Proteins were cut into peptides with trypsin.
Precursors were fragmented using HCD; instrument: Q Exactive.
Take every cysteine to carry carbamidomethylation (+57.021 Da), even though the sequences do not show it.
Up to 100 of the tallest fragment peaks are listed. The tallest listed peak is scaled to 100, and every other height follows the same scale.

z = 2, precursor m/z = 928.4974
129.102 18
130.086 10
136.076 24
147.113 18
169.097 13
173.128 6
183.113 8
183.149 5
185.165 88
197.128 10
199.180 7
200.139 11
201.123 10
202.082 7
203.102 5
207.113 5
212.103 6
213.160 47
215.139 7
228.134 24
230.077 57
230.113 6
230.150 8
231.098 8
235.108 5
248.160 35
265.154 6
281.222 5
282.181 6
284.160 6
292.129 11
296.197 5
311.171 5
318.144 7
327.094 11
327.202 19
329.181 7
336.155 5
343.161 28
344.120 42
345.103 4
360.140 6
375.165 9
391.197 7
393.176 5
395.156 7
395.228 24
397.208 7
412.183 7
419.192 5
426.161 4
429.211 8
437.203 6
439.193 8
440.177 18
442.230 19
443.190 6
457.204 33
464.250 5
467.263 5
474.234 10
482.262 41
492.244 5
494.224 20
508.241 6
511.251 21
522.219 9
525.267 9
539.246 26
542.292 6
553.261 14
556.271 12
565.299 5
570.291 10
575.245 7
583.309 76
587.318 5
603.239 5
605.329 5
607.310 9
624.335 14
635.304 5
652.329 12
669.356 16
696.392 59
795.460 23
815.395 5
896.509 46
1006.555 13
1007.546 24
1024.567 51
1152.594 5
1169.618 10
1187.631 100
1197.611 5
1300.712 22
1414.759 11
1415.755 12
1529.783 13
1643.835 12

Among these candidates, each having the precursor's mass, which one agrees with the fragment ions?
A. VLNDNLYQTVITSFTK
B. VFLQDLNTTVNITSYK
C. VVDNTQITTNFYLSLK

Answer: A

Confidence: very strong
Ion assignments: 147.113: y1 +K; 248.160: y2 +T; 395.228: y3 +F; 482.262: y4 +S; 583.309: y5 +T; 696.392: y6 +I; 795.460: y7 +V; 896.509: y8 +T; 1024.567: y9 +Q; 1187.631: y10 +Y; 1300.712: y11 +L; 1414.759: y12 +N; 1529.783: y13 +D; 1643.835: y14 +N; 213.160: b2 +VL; 327.202: b3 +N; 442.230: b4 +D; 556.271: b5 +N; 669.356: b6 +L; 129.102: y1-H2O; 130.086: y1-NH3; 230.150: y2-H2O; 464.250: y4-H2O; 565.299: y5-H2O; 1006.555: y9-H2O; 1007.546: y9-NH3; 1169.618: y10-H2O; 539.246: b5-NH3; 652.329: b6-NH3; 815.395: b7-NH3; 185.165: a2; 173.128: int TV-CO; 183.113: int TV-H2O; 197.128: int IT-H2O; 200.139: int LN-CO; 201.123: int TV; 202.082: int ND-CO; 207.113: int SF-CO; 212.103: int QT-H2O; 215.139: int IT; 228.134: int LN; 230.077: int ND; 230.113: int QT; 235.108: int SF; 292.129: int YQ; 311.171: int QTV-H2O; 318.144: int TSF-H2O; 329.181: int QTV; 336.155: int TSF; 343.161: int LND; 344.120: int NDN; 375.165: int YQT-H2O; 391.197: int NLY; 393.176: int YQT; 437.203: int TSFT; 457.204: int LNDN; 492.244: int YQTV; 136.076: Imm-Y; 1415.755: y12 13C